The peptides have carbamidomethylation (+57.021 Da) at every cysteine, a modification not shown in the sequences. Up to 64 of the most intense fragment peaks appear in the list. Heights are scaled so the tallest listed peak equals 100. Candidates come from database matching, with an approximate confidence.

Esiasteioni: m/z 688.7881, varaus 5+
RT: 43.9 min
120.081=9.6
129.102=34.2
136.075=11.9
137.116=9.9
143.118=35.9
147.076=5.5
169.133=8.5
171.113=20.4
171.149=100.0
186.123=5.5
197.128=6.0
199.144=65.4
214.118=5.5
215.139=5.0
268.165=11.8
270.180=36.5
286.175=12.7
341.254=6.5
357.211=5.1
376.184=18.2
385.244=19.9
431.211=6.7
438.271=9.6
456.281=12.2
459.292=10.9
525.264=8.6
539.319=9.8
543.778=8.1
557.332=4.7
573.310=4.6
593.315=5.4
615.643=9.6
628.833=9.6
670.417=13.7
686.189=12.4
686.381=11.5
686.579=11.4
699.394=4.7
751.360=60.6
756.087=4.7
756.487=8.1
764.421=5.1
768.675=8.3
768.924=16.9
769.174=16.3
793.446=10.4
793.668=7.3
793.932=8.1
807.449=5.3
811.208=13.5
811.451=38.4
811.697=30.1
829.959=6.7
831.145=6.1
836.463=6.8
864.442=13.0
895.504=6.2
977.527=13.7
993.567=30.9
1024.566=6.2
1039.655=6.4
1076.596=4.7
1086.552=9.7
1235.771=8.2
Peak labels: 171.15 = a2 | 199.14 = b2 | 751.36 = y7 | 270.18 = b3 | 143.12 = internal VA-CO | 129.10 = y1-H2O | 993.57 = y19 2+ | 171.11 = internal VA | 376.18 = y7 2+ | 977.53 = y9 | 864.44 = y8 | 286.18 = internal VSV | 456.28 = internal DKVL | 136.08 = imm(Y) | 268.17 = internal VSV-H2O | 793.45 = y15-H2O 2+ | 438.27 = internal IQPV | 525.26 = y5 | 169.13 = internal PV-CO | 341.25 = internal KVL | 895.50 = y17 2+ | 1024.57 = y31 3+ | 197.13 = internal PV | 186.12 = internal KG | 1076.60 = y10
Proposed sequence: VVAVGSGSKGKGGEIQPVSVKVGDKVLLPEYGGTK, 90%
Modifications: none
Chemical formula: C153H259N41O48
Precursor mass error: -1.3 ppm
Bond coverage: 10 of 34
Precursor neutral mass: 3438.904 Da
Residues whose order the peaks leave open: G5-Q16, P17-V18, S19-K25, P29-E30, Y31-K35

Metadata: Organism(s): Homo sapiens. The sample: material: cell lysate; method: SILAC, Q Exactive; silac pair: MCF-10A vs MCF-7. MS2 fragmentation method: HCD.